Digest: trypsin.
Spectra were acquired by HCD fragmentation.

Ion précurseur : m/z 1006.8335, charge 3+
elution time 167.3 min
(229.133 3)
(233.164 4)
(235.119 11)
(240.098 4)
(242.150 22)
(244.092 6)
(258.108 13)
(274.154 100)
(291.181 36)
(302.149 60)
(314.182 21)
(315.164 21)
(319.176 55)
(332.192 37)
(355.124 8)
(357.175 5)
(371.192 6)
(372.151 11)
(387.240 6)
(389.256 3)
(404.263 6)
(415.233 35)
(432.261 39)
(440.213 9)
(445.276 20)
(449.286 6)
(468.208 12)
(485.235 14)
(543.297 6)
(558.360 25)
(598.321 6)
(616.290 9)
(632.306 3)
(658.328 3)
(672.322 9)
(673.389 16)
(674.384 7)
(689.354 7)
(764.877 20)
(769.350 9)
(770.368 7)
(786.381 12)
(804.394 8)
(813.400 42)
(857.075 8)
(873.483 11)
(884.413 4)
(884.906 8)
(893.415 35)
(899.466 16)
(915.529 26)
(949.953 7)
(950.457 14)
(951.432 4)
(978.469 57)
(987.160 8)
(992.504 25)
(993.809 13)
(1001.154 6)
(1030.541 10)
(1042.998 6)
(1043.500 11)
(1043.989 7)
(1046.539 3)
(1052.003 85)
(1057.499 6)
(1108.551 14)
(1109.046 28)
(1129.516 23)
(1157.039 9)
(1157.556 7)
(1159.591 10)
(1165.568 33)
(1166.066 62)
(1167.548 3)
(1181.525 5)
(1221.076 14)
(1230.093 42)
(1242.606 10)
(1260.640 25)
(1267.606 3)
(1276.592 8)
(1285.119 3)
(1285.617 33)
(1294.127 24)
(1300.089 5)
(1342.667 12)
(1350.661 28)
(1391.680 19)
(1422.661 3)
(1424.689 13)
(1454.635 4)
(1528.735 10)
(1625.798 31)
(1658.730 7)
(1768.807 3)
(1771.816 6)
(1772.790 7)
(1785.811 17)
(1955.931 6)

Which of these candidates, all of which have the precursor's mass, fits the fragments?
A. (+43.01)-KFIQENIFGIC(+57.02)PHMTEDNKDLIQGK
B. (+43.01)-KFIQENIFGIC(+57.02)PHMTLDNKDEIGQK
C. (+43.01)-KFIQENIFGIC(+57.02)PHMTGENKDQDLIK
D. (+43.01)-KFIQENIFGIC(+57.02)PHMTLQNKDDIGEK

A, namely (+43.01)-KFIQENIFGIC(+57.02)PHMTEDNKDLIQGK.

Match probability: 0.90
Lower-ranked matches: K(+43.01)FIQENIFGIC(+57.02)PHMTEDNKDLIQGK (prob. 0.10)
Annotated peaks for the first candidate: 1052.00 -> y18++, 1166.07 -> y20++ iso1, 302.15 -> b2-NH3, 978.47 -> y17++, 319.18 -> b2, 1230.09 -> y21++, 813.40 -> y14++, 432.26 -> b3, 332.19 -> y3, 291.18 -> a2, 415.23 -> b3-NH3, 893.42 -> y15++, 1165.57 -> y20++, 1285.62 -> y22-NH3++, 1625.80 -> y14, 1350.66 -> y23++, 1109.05 -> y19++ iso1, 915.53 -> y8, 1260.64 -> y11, 558.36 -> y5, 1294.13 -> y22++, 242.15 -> int(IQ), 315.16 -> y3-NH3, 314.18 -> y3-H2O, 445.28 -> y4, 764.88 -> y13++, 1391.68 -> y12, 1785.81 -> y15, 899.47 -> b7-NH3, 673.39 -> y6, 1221.08 -> y21-H2O++, 950.46 -> y16++ iso1, 1108.55 -> y19++, 485.24 -> int(IQEN), 258.11 -> int(QE), 786.38 -> b6-NH3, 1043.50 -> y18-H2O++ iso1, 235.12 -> int(PH), 372.15 -> int(QEN), 1528.74 -> y13, 1030.54 -> y9, 1159.59 -> y10, 1157.04 -> y20-NH3++, 884.91 -> y15-NH3++, 804.39 -> y14-H2O++, 949.95 -> y16++, 689.35 -> b5, 404.26 -> a3, 543.30 -> b4-NH3, 244.09 -> int(EN), 1955.93 -> y17, 371.19 -> int(IQE), 1043.00 -> y18-H2O++, 1001.15 -> precursor-NH3+++, 357.18 -> int(ENI), 884.41 -> y15-H2O++, 240.10 -> int(QE-H2O), 1285.12 -> y22-H2O++, 1046.54 -> b8-NH3, 1768.81 -> y15-NH3